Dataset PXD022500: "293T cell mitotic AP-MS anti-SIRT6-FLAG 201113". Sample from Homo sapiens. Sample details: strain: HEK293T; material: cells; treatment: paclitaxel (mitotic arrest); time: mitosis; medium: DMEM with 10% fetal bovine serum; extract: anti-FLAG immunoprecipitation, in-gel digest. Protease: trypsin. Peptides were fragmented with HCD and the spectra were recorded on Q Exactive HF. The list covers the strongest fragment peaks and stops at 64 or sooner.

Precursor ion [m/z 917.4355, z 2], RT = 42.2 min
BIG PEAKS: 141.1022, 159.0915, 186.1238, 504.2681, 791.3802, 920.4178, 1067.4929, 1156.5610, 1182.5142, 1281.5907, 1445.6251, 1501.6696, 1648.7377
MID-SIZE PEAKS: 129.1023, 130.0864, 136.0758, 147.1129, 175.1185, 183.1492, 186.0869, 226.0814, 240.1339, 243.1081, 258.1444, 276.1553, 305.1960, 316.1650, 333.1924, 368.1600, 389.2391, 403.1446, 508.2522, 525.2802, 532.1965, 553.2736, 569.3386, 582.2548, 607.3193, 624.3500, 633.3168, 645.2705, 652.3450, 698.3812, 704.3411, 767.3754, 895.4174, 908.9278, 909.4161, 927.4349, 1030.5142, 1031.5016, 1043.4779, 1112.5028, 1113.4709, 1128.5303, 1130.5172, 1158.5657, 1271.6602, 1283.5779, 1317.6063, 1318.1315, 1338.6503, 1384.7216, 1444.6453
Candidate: (+57.02)-KFGYVDFESAEDLEK [80%]; K(+57.02)FGYVDFESAEDLEK [10%]
Same sequence; the site is what is uncertain.
Protein's organism: Homo sapiens
Fragment assignments, assuming the first: 147.1129 is y1; 276.1553 is y2; 389.2391 is y3; 504.2681 is y4; 633.3168 is y5; 704.3411 is y6; 791.3802 is y7; 920.4178 is y8; 1067.4929 is y9; 1182.5142 is y10; 1281.5907 is y11; 1444.6453 is y12; 1501.6696 is y13; 1648.7377 is y14; 186.1238 is b1; 333.1924 is b2; 553.2736 is b4; 652.3450 is b5; 767.3754 is b6; 1043.4779 is b8; 1130.5172 is b9; 1445.6251 is b12; 129.1023 is y1-H2O; 130.0864 is y1-NH3; 258.1444 is y2-H2O; 316.1650 is b2-NH3; 1112.5028 is b9-H2O; 305.1960 is a2; 525.2802 is a4; 624.3500 is a5; 908.9278 is precursor-NH3 2+; 368.1600 is int(FGY); 403.1446 is int(SAED); 136.0758 is immonium Y